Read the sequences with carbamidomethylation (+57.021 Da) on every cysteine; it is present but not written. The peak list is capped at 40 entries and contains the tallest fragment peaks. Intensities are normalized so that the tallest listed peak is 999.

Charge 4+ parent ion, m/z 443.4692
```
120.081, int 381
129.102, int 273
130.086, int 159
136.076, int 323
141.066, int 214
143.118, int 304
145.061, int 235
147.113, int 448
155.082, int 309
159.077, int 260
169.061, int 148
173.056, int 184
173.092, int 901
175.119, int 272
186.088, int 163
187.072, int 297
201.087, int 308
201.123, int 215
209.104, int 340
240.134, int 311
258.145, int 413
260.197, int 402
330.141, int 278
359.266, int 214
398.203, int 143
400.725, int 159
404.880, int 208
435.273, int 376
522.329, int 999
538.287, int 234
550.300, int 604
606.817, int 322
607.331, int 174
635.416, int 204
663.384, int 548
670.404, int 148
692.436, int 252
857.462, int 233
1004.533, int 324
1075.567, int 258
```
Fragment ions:
m/z 175.119: y1
m/z 435.273: y3
m/z 550.300: y4
m/z 663.384: y5
m/z 400.725: y6^2
m/z 857.462: y7
m/z 1004.533: y8
m/z 1075.567: y9
m/z 538.287: y9^2
m/z 606.817: y10^2
m/z 404.880: y10^3
m/z 201.087: b2
m/z 173.092: a2
m/z 159.077: internal EG-28
m/z 169.061: internal EG-18
m/z 187.072: internal EG
m/z 209.104: internal AH
m/z 120.081: immonium F
Rank 1: AEGETAHAFGHLDFIR
Certainty: 99%
Modifications: none
Precursor error: -0.5 ppm
Bond coverage: 10 of 15
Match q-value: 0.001
Peptide ends: one end was not made by the enzyme
Residues whose order the peaks leave open: A1-E2, G3-A6, F14-I15

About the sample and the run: Sample conditions: organism: Metallosphaera javensis; material: whole cells; treatment: none (host monoculture). The digesting enzyme was trypsin. MS/MS on Orbitrap Exploris 480, fragmentation by HCD.